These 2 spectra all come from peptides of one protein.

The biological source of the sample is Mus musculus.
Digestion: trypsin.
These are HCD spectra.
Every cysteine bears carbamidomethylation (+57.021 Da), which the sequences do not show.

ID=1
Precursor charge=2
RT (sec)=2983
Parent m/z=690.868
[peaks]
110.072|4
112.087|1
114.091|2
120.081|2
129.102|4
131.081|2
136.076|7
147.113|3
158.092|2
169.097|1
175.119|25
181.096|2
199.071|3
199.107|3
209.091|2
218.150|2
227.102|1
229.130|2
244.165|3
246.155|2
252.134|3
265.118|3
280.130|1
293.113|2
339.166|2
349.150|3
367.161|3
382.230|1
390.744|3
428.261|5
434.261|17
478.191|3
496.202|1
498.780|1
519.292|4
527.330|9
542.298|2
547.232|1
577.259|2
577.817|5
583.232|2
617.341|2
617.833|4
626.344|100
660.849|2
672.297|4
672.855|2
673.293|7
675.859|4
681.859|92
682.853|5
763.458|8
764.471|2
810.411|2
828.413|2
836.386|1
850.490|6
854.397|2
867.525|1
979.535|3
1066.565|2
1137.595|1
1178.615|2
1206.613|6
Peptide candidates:
- EPASESPRPALAR (prob. 99%)
Peaks accounted for: 112.09 is imm(R-NH3); 158.09 is y1-NH3; 169.10 is internal-PA; 175.12 is y1; 199.11 is a2; 209.09 is b2-H2O; 227.10 is b2; 229.13 is y2-NH3; 246.16 is y2; 280.13 is b3-H2O; 367.16 is b4-H2O; 382.23 is y7-NH3++; 390.74 is y7++; 434.26 is y8++; 496.20 is b5-H2O; 498.78 is y9++; 527.33 is y5; 542.30 is y10++; 577.82 is y11++; 583.23 is b6-H2O; 617.34 is y12-H2O++; 617.83 is y12-NH3++; 626.34 is y12++; 681.86 is p-H2O++; 763.46 is y7-NH3; 836.39 is b8-H2O; 850.49 is y8-NH3; 854.40 is b8; 979.54 is y9-NH3; 1066.57 is y10-NH3; 1137.60 is y11-NH3; 1178.62 is a12; 1206.61 is b12

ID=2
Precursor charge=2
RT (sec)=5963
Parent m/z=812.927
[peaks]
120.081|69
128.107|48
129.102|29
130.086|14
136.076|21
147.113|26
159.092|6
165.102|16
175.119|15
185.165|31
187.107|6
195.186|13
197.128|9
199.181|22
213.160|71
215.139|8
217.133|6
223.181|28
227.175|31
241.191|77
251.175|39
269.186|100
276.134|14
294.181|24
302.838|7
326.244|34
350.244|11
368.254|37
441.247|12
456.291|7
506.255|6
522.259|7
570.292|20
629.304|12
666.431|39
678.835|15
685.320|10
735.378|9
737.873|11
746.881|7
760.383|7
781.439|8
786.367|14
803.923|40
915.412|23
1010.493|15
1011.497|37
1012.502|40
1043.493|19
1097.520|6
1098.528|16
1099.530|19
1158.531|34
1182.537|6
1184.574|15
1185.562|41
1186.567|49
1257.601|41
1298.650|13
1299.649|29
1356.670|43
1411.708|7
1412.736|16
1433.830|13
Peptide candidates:
- (+42.01)-LLVVDKETDEFFK (prob. 85%)
Peaks accounted for: 120.08 is imm(F); 128.11 is a1; 129.10 is y1-H2O; 130.09 is y1-NH3; 147.11 is y1; 185.17 is internal-LV-CO; 213.16 is internal-LV; 241.19 is a2; 251.18 is b2-H2O; 269.19 is b2; 294.18 is y2; 350.24 is b3-H2O; 368.25 is b3; 441.25 is y3; 522.26 is y8++; 570.29 is y4; 629.30 is y10++; 678.84 is y11++; 685.32 is y5; 735.38 is y12++; 786.37 is y6; 803.92 is p-H2O++; 915.41 is y7; 1158.53 is y9; 1257.60 is y10; 1356.67 is y11

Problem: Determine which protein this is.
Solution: Na(+)/H(+) exchange regulatory cofactor NHE-RF1 (Nherf1, P70441).

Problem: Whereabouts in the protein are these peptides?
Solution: LLVVDKETDEFFK (223-235), EPASESPRPALAR (270-282).

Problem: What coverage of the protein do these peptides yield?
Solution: 7% coverage, from 26 of 355 residues.